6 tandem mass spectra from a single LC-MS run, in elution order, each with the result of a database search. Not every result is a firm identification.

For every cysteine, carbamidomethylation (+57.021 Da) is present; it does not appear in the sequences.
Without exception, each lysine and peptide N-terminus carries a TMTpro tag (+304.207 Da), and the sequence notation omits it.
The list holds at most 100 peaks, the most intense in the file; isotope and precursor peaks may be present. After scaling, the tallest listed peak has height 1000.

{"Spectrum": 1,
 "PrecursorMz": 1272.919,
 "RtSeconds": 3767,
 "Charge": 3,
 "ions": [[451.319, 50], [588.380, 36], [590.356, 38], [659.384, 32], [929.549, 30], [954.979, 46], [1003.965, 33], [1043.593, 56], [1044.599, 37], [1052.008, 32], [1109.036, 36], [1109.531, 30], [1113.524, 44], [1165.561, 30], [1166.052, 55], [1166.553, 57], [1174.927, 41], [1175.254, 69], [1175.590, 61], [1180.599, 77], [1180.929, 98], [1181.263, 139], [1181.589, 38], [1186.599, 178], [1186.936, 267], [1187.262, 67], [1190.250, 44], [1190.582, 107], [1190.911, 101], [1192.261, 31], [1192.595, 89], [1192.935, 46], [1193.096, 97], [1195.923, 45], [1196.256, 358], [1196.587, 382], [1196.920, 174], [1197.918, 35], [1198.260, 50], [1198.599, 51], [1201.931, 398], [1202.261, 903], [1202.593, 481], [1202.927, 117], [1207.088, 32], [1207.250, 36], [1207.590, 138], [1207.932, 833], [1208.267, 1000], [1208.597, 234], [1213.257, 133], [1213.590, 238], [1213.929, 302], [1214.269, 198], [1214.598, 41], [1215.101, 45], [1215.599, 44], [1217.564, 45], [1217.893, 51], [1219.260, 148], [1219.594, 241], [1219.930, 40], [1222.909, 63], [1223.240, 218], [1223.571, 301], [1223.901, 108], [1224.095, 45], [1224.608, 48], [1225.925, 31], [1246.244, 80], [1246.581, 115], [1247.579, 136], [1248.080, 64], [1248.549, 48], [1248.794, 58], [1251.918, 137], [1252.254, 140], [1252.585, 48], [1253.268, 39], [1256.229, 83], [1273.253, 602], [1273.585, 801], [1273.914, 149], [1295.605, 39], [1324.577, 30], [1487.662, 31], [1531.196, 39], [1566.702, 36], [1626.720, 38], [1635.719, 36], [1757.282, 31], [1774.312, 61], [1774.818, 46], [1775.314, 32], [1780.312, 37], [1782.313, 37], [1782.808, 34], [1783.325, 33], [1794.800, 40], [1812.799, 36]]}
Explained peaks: 451.319 = y1 +K, 588.380 = y2 +H, 929.549 = y5 +NNI, 1043.593 = y6 +N, 1165.561 = y17(2+), 590.356 = b2 +RE, 1324.577 = b8, 1487.662 = b9 +Y, 659.384 = b3-H3PO4, 1113.524 = b7-H3PO4, 1044.599 = y6 13C
Top candidate: RES[+79.9663]S[+79.9663]SSLLYNNNNNNNM[+15.9949]NNINNNIHK
Confidence: 20%
Not ruled out: RES[+79.9663]SS[+79.9663]SLLYNNNNNNNM[+15.9949]NNINNNIHK, probability 15%; RES[+79.9663]SSS[+79.9663]LLYNNNNNNNM[+15.9949]NNINNNIHK, probability 15%; RESS[+79.9663]S[+79.9663]SLLYNNNNNNNM[+15.9949]NNINNNIHK, probability 15%

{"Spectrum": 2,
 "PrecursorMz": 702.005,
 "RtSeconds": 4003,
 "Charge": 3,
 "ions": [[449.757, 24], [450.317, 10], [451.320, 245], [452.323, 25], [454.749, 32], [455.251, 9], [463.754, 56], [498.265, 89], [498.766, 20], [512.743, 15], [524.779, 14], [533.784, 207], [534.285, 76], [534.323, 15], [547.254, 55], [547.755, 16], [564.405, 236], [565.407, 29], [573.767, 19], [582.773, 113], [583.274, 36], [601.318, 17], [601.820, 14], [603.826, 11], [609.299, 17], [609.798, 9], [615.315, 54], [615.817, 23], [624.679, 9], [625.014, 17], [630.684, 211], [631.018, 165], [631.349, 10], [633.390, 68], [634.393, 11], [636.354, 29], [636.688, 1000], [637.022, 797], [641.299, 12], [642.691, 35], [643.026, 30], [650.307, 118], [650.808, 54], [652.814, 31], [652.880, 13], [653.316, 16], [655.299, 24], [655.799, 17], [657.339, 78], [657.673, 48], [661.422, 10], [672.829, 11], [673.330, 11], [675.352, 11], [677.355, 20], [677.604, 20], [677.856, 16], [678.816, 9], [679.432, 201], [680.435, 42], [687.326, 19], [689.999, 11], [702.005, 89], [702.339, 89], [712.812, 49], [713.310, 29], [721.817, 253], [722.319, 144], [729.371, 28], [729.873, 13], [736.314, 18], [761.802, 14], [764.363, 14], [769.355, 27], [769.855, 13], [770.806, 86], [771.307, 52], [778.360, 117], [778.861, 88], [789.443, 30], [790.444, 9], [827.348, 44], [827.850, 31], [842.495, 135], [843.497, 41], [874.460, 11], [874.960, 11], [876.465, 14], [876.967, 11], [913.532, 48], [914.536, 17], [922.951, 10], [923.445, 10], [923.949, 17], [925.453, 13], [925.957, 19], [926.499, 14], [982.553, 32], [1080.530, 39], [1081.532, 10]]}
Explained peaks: 451.320 = y1 +K, 564.405 = y2 +L, 679.432 = y3 +D, 842.495 = y4 +Y, 913.532 = y5 +A, 1080.530 = y6 +S[+79.9663], 609.299 = y7(2+) +H, 652.814 = y8(2+) +S, 736.314 = y9(2+) +S[+79.9663], 534.323 = b2 +TQ, 633.390 = b3 +V, 512.743 = b6(2+) +S[+79.9663]SH, 770.806 = b10(2+), 827.348 = b11(2+) +L, 661.422 = y3-H2O, 982.553 = y6-H3PO4, 603.826 = y8-H3PO4(2+), 687.326 = y9-H3PO4(2+), 789.443 = b5-H3PO4, 926.499 = b6-H3PO4, 463.754 = b6-H3PO4(2+), 547.254 = b7-H3PO4(2+), 582.773 = b8-H3PO4(2+), 721.817 = b10-H3PO4(2+), 761.802 = b10-H2O(2+), 778.360 = b11-H3PO4(2+), 702.005 = precursor(3+), 452.323 = y1 13C, 547.755 = b7-H3PO4(2+) 13C, 565.407 = y2 13C, 583.274 = b8-H3PO4(2+) 13C, 609.798 = y7(2+) 13C, 634.393 = b3 13C, 653.316 = y8(2+) 13C, 680.435 = y3 13C, 702.339 = precursor(3+) 13C, 722.319 = b10-H3PO4(2+) 13C, 771.307 = b10(2+) 13C, 778.861 = b11-H3PO4(2+) 13C, 790.444 = b5-H3PO4 13C, 827.850 = b11(2+) 13C, 843.497 = y4 13C, 914.536 = y5 13C, 1081.532 = y6 13C
Top candidate: TQVS[+79.9663]SHS[+79.9663]AYDLK
Confidence: 90%
Not ruled out: TQVSS[+79.9663]HS[+79.9663]AYDLK, probability 10%

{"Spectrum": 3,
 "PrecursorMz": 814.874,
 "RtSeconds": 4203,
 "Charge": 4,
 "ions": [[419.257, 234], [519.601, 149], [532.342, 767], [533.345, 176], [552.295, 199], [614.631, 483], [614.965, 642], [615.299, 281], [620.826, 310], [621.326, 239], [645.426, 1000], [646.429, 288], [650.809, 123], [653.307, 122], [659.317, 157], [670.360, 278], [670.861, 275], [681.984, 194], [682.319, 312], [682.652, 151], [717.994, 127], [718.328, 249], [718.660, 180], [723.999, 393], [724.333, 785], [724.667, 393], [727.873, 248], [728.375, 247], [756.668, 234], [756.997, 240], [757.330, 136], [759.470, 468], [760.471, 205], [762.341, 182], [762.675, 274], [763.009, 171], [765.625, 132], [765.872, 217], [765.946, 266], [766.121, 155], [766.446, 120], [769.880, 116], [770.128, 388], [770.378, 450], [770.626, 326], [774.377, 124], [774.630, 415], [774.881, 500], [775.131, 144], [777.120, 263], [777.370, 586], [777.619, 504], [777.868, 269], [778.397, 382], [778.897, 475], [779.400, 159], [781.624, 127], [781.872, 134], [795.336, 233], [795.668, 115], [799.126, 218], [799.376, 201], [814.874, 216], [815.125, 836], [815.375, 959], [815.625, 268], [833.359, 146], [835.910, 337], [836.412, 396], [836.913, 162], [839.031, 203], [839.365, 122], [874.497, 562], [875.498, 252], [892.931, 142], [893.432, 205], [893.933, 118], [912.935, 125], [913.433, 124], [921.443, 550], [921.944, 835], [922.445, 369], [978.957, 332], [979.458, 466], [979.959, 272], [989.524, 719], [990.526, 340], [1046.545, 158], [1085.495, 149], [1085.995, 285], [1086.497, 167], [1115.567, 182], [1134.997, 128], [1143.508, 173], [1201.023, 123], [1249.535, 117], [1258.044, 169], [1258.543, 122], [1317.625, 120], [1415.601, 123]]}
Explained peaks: 552.295 = y6(2+), 620.826 = y7(2+) +H, 670.360 = y8(2+) +V, 727.873 = y9(2+) +D, 778.397 = y10(2+) +T, 835.910 = y11(2+) +D, 892.931 = y12(2+) +N, 921.443 = y13(2+) +G, 614.631 = y13(3+), 978.957 = y14(2+) +D, 681.984 = y15(3+) +S, 419.257 = b1 +N, 532.342 = b2 +I, 645.426 = b3 +L, 759.470 = b4 +N, 874.497 = b5 +D, 989.524 = b6 +D, 1046.545 = b7 +G, 1415.601 = b10 +S[+79.9663]SD, 769.880 = y10-NH3(2+), 912.935 = y13-NH3(2+), 1085.495 = y17-H3PO4(2+), 1115.567 = b8-H3PO4, 1317.625 = b10-H3PO4, 814.874 = precursor(4+), 533.345 = b2 13C, 614.965 = y13(3+) 13C, 615.299 = y13(3+) 13C2, 621.326 = y7(2+) 13C, 646.429 = b3 13C, 670.861 = y8(2+) 13C, 682.319 = y15(3+) 13C, 682.652 = y15(3+) 13C2, 728.375 = y9(2+) 13C, 760.471 = b4 13C, 778.897 = y10(2+) 13C, 779.400 = y10(2+) 13C2, 836.412 = y11(2+) 13C, 836.913 = y11(2+) 13C2, 875.498 = b5 13C, 893.432 = y12(2+) 13C, 893.933 = y12(2+) 13C2, 913.433 = y13-NH3(2+) 13C, 921.944 = y13(2+) 13C, 922.445 = y13(2+) 13C2, 979.458 = y14(2+) 13C, 979.959 = y14(2+) 13C2, 990.526 = b6 13C, 1085.995 = y17-H3PO4(2+) 13C, 1086.497 = y17-H3PO4(2+) 13C2
Top candidate: NILNDDGS[+79.9663]SDGNDTDVHSM[+15.9949]FDRK
Confidence: 85%
Not ruled out: NILNDDGSS[+79.9663]DGNDTDVHSM[+15.9949]FDRK, probability 10%

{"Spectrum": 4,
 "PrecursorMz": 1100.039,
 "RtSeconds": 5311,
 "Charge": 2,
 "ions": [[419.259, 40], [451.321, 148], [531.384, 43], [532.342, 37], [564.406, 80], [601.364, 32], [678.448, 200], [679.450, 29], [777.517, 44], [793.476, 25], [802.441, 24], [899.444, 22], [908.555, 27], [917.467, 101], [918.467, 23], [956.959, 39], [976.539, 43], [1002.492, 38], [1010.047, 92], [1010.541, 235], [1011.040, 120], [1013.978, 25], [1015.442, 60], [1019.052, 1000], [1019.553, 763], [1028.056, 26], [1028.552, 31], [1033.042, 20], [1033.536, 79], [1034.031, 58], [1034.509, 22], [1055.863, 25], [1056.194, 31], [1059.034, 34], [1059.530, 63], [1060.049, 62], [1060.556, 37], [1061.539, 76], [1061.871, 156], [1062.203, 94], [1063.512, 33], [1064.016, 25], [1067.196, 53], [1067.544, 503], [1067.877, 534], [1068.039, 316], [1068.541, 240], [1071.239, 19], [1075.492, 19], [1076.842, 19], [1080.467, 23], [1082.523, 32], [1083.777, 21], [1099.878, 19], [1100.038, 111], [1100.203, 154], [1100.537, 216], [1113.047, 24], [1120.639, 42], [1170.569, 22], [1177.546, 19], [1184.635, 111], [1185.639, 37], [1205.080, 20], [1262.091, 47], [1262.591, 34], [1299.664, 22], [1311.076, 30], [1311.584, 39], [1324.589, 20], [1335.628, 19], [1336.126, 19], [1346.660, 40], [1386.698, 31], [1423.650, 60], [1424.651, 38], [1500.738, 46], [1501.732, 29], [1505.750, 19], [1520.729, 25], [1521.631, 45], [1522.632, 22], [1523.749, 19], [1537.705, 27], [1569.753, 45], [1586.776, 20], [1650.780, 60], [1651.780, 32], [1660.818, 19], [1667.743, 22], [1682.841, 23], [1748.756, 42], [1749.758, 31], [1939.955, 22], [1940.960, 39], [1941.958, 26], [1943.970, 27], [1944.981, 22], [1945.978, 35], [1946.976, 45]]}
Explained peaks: 451.321 = y1 +K, 564.406 = y2 +L, 678.448 = y3 +N, 777.517 = y4 +V, 908.555 = y5 +M, 1184.635 = y7 +M[+15.9949]E, 1299.664 = y8 +D, 1386.698 = y9 +S, 1500.738 = y10 +N, 1667.743 = y11 +S[+79.9663], 419.259 = b1 +N, 532.342 = b2 +I, 1015.442 = b6, 1521.631 = b10, 1748.756 = b12 +NL, 1120.639 = y7-CH4SO, 1569.753 = y11-H3PO4, 1682.841 = y12-H3PO4, 601.364 = b3-H3PO4, 802.441 = b5-H3PO4, 917.467 = b6-H3PO4, 1324.589 = b9-H3PO4, 1423.650 = b10-H3PO4, 1537.705 = b11-H3PO4, 1650.780 = b12-H3PO4, 1068.039 = precursor-CH4SO(2+), 1100.038 = precursor(2+), 679.450 = y3 13C, 918.467 = b6-H3PO4 13C, 1068.541 = precursor-CH4SO(2+) 13C, 1100.537 = precursor(2+) 13C, 1185.639 = y7 13C, 1424.651 = b10-H3PO4 13C, 1501.732 = y10 13C, 1522.632 = b10 13C, 1651.780 = b12-H3PO4 13C, 1749.758 = b12 13C
Top candidate: NIS[+79.9663]NSDM[+15.9949]EMVNLK
Confidence: 95%

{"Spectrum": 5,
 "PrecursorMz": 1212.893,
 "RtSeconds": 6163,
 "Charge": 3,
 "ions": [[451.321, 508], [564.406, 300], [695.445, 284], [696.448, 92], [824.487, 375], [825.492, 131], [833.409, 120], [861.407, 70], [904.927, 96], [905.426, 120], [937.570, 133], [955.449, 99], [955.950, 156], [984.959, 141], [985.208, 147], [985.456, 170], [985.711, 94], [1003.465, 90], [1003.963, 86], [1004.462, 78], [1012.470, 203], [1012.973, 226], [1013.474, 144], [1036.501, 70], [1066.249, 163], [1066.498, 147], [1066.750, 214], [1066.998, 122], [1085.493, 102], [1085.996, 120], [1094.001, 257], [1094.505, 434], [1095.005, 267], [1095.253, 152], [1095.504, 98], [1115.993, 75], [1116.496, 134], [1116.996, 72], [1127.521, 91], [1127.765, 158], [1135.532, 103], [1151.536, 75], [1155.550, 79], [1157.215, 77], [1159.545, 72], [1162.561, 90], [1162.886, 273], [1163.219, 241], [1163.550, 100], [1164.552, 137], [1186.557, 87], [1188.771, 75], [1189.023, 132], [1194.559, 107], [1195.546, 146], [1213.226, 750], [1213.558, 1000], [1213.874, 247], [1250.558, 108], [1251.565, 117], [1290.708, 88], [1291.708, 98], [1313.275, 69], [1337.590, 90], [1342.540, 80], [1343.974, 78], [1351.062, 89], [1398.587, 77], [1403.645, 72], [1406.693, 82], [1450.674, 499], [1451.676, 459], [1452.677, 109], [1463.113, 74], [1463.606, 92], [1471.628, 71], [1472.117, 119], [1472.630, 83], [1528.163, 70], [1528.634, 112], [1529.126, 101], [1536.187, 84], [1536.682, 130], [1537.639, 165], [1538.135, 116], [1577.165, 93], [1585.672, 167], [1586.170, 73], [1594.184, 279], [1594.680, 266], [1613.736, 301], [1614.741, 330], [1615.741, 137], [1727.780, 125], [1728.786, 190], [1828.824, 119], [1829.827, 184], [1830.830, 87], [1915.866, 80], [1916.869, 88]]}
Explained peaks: 451.321 = y1 +K, 564.406 = y2 +L, 695.445 = y3 +M, 824.487 = y4 +E, 937.570 = y5 +L, 1406.693 = y9, 861.407 = y12(2+) +SNN, 904.927 = y13(2+) +S, 955.449 = y14(2+) +T, 1012.470 = y15(2+) +N, 1094.001 = y16(2+) +Y, 1251.565 = y19(2+) +DSI, 833.409 = b5, 1135.532 = b8 +STN, 1250.558 = b9 +D, 1337.590 = b10 +S, 1450.674 = b11 +I, 1613.736 = b12 +Y, 1727.780 = b13 +N, 1828.824 = b14 +T, 1915.866 = b15 +S, 1085.493 = y16-NH3(2+), 696.448 = y3 13C, 825.492 = y4 13C, 905.426 = y13(2+) 13C, 955.950 = y14(2+) 13C, 1012.973 = y15(2+) 13C, 1013.474 = y15(2+) 13C2, 1085.996 = y16-NH3(2+) 13C, 1094.505 = y16(2+) 13C, 1095.005 = y16(2+) 13C2, 1095.504 = y16(2+) 13C3, 1451.676 = b11 13C, 1452.677 = b11 13C2, 1614.741 = b12 13C, 1615.741 = b12 13C2, 1728.786 = b13 13C, 1829.827 = b14 13C, 1830.830 = b14 13C2, 1916.869 = b15 13C
Top candidate: GNQNDSTNDSIYNTSSNNSS[+79.9663]NTLEMLK
Confidence: 55%
Not ruled out: GNQNDSTNDSIYNTSSNNS[+79.9663]SNTLEMLK, probability 40%

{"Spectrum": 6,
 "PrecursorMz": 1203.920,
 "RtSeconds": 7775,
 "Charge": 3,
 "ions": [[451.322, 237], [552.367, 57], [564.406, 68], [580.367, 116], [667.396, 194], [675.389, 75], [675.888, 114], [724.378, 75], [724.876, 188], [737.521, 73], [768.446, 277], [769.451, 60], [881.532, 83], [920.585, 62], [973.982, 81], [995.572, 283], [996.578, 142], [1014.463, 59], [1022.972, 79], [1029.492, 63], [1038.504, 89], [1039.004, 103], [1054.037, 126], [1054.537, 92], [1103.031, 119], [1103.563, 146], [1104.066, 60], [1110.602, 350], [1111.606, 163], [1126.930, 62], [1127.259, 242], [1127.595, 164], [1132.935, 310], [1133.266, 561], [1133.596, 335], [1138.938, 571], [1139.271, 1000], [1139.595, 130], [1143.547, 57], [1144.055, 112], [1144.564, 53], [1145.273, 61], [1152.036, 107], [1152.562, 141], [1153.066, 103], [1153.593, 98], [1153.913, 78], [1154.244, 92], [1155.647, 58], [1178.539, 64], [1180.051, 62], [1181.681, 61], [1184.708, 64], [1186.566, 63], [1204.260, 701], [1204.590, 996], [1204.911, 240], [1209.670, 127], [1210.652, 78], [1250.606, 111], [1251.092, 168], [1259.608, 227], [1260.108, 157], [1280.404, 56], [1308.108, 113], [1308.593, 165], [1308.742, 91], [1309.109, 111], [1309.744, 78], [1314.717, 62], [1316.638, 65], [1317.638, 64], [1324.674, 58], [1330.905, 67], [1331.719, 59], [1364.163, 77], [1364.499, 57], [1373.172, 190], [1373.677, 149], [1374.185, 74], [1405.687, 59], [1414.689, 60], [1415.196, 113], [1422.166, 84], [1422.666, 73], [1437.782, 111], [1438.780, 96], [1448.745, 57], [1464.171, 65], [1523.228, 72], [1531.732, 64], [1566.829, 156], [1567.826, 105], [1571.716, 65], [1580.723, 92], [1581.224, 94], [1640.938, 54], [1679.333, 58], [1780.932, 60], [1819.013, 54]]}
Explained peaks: 451.322 = y1 +K, 580.367 = y2 +E, 667.396 = y3 +S, 768.446 = y4 +T, 881.532 = y5 +L, 995.572 = y6 +N, 1110.602 = y7 +D, 1209.670 = y8 +V, 1308.742 = y9 +V, 1437.782 = y10 +E, 1566.829 = y11 +E, 1038.504 = y15(2+), 737.521 = b1 +K, 724.378 = b7(2+), 1308.108 = b17(2+), 1029.492 = y15-H2O(2+), 1180.051 = y18-H2O(2+), 920.585 = b3-H3PO4, 1314.717 = b6-H2O, 675.389 = b7-H3PO4(2+), 1571.716 = b22-NH3(2+), 675.888 = b7-H3PO4(2+) 13C, 769.451 = y4 13C, 996.578 = y6 13C, 1039.004 = y15(2+) 13C, 1111.606 = y7 13C, 1309.744 = y9 13C, 1438.780 = y10 13C, 1567.826 = y11 13C
Top candidate: KNS[+79.9663]NTVDSS[+79.9663]ENVEEVVDNLTSEK
Confidence: 50%
Not ruled out: KNS[+79.9663]NTVDS[+79.9663]SENVEEVVDNLTSEK, probability 25%; KNSNT[+79.9663]VDSS[+79.9663]ENVEEVVDNLTSEK, probability 15%; KNSNT[+79.9663]VDS[+79.9663]SENVEEVVDNLTSEK, probability 10%

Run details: Taxon: Plasmodium falciparum 3D7. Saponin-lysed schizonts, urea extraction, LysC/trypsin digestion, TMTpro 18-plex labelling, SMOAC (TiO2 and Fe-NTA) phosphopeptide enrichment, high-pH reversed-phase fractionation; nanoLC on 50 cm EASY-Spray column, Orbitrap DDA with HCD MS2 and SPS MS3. Sample details: strain: 3D7; material: schizonts; treatment: compound 2 for 2 h then washout for 15 min; extract: phosphopeptides (SMOAC TiO2 and Fe-NTA), high pH reversed-phase fraction; tmt mix: PKG-GFP control, pkg T695A and pkg T695E lines (rapamycin treated), 3 biological x 2 technical replicates; fraction: 4. Protein digestion was performed with trypsin. The fragmentation method was CID, and the measurements were made on Orbitrap Eclipse.